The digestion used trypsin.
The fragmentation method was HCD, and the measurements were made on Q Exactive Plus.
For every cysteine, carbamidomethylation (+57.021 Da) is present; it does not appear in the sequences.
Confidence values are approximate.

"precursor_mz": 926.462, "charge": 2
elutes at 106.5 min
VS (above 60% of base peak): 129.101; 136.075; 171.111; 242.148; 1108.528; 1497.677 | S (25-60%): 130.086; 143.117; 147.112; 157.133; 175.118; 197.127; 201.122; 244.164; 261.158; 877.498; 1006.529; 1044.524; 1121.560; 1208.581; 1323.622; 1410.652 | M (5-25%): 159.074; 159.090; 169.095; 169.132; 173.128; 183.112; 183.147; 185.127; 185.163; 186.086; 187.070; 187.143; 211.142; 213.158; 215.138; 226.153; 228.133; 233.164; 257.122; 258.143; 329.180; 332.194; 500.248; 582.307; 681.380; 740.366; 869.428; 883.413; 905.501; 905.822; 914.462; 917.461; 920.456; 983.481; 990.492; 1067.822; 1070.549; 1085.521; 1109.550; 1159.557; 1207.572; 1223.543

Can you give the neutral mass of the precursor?
Neutral mass = 2 × (m/z − 1.00728) = 1850.909 Da.

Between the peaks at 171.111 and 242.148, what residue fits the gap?
The separation is 71.037, consistent with alanine (A) at residue mass 71.037.

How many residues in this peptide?
Residues: 17.

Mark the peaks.
175.118 -> y1 +R | 582.307 -> y4 +MYL | 681.380 -> y5 +V | 877.498 -> y7 +PV | 1006.529 -> y8 +E | 1121.560 -> y9 +D | 1208.581 -> y10 +S | 1323.622 -> y11 +D | 1410.652 -> y12 +S | 1497.677 -> y13 +S | 171.111 -> b2 +GL | 242.148 -> b3 +A | 143.117 -> a2 | 917.461 -> prec-H2O^2+ | 136.075 -> imm(Y)

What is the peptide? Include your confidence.
GLAISSDSDEPVVMYLR
Conf.: 99%

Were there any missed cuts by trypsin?
Missed cleavages: none.